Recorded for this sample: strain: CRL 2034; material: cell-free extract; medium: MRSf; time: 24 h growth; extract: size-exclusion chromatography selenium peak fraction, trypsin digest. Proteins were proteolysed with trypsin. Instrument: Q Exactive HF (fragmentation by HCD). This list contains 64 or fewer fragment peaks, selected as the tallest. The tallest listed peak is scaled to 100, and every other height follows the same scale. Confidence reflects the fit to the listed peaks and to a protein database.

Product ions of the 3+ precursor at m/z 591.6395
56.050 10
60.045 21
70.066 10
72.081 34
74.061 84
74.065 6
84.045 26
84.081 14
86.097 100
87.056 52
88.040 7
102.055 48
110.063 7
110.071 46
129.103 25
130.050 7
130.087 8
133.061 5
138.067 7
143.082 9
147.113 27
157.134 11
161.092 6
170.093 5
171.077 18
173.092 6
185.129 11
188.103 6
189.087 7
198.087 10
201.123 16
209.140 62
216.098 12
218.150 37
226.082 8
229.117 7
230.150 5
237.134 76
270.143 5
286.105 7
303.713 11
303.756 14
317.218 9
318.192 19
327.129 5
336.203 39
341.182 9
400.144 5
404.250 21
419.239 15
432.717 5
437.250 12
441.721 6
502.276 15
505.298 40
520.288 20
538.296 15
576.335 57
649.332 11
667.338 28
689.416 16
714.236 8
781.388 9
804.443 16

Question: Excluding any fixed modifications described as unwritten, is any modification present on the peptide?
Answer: No, nothing to report.

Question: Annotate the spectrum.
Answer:
147.113: y1 +K
74.061: y1^2+
218.150: y2 +A
317.218: y3 +V
404.250: y4 +S
505.298: y5 +T
576.335: y6 +A
689.416: y7 +L
804.443: y8 +D
237.134: b2 +HV
336.203: b3 +V
437.250: b4 +T
538.296: b5 +T
667.338: b6 +E
781.388: b7 +N
441.721: b8^2+ +T
129.103: y1-18
130.087: y1-17
201.123: y2-17
318.192: b3-18
419.239: b4-18
520.288: b5-18
649.332: b6-18
432.717: b8-18^2+
209.140: a2
157.134: int. LA-28
161.092: int. TS-28
171.077: int. TS-18
173.092: int. AT
185.129: int. LA
188.103: int. NT-28
189.087: int. TS
198.087: int. NT-18
216.098: int. NT
229.117: int. DL
60.045: imm. S
72.081: imm. V
84.045: imm. E-18
84.081: imm. K-17
86.097: imm. L/I
87.056: imm. N
88.040: imm. D
102.055: imm. E
110.071: imm. H

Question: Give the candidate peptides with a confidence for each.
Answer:
#1 HVVTTENTSDLATSVAK - high

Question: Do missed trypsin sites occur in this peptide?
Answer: No, none.

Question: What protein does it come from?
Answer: Beta-ketoacyl-[acyl-carrier-protein] synthase III (fabH1, A0A3F3H3G2), residues 44 to 60 (not unique: other genes encoding it, 1).